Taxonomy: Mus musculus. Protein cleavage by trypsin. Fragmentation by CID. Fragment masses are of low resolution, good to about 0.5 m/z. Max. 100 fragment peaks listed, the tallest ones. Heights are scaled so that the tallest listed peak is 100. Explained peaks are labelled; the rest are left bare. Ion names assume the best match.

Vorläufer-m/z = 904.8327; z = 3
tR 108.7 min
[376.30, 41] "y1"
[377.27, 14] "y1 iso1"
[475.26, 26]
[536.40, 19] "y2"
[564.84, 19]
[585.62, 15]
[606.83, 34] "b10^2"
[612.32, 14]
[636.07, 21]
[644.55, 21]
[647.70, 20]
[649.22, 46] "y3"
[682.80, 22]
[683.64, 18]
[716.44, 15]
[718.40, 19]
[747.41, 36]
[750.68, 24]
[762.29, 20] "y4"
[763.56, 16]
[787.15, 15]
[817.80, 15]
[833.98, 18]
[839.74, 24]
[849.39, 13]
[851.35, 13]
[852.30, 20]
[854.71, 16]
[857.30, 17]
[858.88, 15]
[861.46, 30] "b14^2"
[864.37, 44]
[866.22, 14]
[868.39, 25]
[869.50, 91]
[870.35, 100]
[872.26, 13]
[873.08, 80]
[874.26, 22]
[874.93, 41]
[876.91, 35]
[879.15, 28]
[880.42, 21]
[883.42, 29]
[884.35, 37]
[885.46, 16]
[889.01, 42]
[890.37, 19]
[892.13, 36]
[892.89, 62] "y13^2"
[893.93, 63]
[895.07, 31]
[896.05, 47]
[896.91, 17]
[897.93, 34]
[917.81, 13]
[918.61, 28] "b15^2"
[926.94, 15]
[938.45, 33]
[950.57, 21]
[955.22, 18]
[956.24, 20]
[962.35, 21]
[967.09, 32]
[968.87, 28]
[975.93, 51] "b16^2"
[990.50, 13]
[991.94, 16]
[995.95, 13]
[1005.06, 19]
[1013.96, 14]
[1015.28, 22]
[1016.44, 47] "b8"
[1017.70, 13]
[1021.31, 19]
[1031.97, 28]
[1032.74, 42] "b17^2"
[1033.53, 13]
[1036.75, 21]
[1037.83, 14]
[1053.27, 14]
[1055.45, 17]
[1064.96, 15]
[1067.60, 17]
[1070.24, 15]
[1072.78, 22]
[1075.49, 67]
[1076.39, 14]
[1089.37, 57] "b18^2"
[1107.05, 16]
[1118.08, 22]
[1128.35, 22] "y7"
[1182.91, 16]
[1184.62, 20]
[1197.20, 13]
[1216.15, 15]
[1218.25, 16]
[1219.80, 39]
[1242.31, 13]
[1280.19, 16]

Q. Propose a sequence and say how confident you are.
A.
1. (tmt)-ELLSSLGSPVVLC(cam)HNDLLC(cam)K(tmt) | secure

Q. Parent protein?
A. Ethanolamine kinase 1 (Etnk1, Q9D4V0), residues 206 to 225.

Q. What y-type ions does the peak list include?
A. y1, y2, y3, y4, y7 and y13.